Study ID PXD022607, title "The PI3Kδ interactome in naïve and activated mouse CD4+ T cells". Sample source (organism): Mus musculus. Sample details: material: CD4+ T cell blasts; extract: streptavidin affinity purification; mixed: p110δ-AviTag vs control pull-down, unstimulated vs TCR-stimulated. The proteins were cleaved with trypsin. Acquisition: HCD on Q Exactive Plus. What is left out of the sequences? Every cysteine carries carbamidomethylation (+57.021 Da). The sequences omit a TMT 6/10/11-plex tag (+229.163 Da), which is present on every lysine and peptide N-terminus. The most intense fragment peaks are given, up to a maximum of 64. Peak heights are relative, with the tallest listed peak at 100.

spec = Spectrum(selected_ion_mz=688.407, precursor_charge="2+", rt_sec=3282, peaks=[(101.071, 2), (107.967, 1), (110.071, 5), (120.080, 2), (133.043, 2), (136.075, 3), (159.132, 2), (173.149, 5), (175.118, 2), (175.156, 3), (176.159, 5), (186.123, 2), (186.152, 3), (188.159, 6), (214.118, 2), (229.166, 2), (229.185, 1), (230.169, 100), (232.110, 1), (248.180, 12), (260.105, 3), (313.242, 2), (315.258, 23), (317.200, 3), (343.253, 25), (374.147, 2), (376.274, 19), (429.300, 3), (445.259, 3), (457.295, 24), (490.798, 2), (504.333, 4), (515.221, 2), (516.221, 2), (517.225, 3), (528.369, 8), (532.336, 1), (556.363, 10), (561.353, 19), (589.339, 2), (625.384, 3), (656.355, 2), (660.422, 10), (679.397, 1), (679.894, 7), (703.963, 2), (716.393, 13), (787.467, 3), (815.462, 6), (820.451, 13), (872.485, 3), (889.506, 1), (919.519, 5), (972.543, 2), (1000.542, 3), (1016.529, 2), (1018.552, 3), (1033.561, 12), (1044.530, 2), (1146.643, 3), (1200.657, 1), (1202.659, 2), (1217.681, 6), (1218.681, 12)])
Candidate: INVCVGQK
Estimated probability: 0.99
Mods: only the fixed ones
Elemental formula: C54[13C]8H108N14[15N]2O16S
Backbone bonds with an ion: 7 of 7
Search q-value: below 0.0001
Protein match: WD repeat-containing protein 37 (Wdr37, Q8CBE3)
Protein's organism: Mus musculus
Measured neutral mass: 1374.799 Da
Matched peaks:
m/z 376.274: y1
m/z 504.333: y2
m/z 561.353: y3
m/z 660.422: y4
m/z 820.451: y5
m/z 919.519: y6
m/z 1033.561: y7
m/z 343.253: b1
m/z 457.295: b2
m/z 556.363: b3
m/z 716.393: b4
m/z 815.462: b5
m/z 872.485: b6
m/z 1000.542: b7
m/z 1016.529: y7-NH3
m/z 315.258: a1
m/z 429.300: a2
m/z 528.369: a3
m/z 787.467: a5
m/z 972.543: a7
m/z 679.397: precursor-H2O^2
m/z 679.894: precursor-NH3^2
m/z 186.123: int. NV-CO
m/z 214.118: int. NV
m/z 232.110: int. VC-CO
m/z 260.105: int. VC
m/z 374.147: int. NVC
m/z 101.071: Imm-Q
m/z 133.043: Imm-C(cam)
m/z 230.169: tag ion